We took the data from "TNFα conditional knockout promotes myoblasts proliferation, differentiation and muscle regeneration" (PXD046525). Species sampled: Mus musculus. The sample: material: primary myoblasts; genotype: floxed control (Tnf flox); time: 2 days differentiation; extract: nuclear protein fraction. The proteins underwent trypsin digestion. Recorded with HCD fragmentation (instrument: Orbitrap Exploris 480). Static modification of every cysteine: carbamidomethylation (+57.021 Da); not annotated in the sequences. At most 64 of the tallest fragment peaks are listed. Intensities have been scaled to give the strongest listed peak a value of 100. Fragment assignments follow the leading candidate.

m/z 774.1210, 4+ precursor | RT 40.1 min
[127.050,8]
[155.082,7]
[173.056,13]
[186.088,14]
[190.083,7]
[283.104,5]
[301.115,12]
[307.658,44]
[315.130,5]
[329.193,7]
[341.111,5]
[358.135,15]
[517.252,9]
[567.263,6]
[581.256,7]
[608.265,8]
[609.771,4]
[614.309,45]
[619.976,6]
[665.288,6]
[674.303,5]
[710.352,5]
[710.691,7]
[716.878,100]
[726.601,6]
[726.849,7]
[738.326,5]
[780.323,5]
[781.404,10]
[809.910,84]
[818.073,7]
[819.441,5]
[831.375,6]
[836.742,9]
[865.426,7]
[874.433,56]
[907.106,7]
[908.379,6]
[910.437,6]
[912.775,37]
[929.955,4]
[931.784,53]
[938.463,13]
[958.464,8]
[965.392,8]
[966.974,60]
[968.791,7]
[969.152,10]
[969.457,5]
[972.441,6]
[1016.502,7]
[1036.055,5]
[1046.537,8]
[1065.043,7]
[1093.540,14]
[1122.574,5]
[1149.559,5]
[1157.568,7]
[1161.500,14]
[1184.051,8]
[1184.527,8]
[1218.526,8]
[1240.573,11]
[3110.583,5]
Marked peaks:
  329.193 y3 +PGR
  517.252 y5 +GM
  614.309 y6 +P
  307.658 y6^2
  1122.574 y12
  716.878 y15^2 +PGR
  781.404 y16^2 +E
  809.910 y17^2 +G
  874.433 y18^2 +E
  938.463 y19^2 +Q
  966.974 y20^2 +G
  1016.502 y21^2 +V
  1065.043 y22^2 +P
  710.352 y22^3
  1093.540 y23^2 +G
  1157.568 y24^2 +Q
  836.742 y26^3 +GH
  912.775 y28^3 +PM
  931.784 y29^3 +G
  173.056 b2 +GD
  301.115 b3 +Q
  358.135 b4 +G
  780.323 b8
  908.379 b9 +Q
  965.392 b10 +G
  1161.500 b12 +PV
  581.256 b12^2
  1218.526 b13 +G
  609.771 b13^2
  738.326 b15^2 +QE
  1240.573 b26^2
  865.426 y18-H2O^2
  929.955 y19-NH3^2
  958.464 y20-NH3^2
  283.104 b3-H2O
  341.111 b4-NH3
  665.288 b14-NH3^2
  155.082 int(GP)
  186.088 int(QG)
  315.130 int(GQE)
  608.265 int(PMGHQG)
  710.691 y22^3 isotope
Proposed peptide: GDQGPMGHQGPVGQEGEPGRPGSPGLPGMPGR - good, 90%
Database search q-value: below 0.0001
From protein: Collagen alpha-2(IV) chain (Col4a2, P08122)
Organism: Mus musculus
Observed mass: 3092.455 Da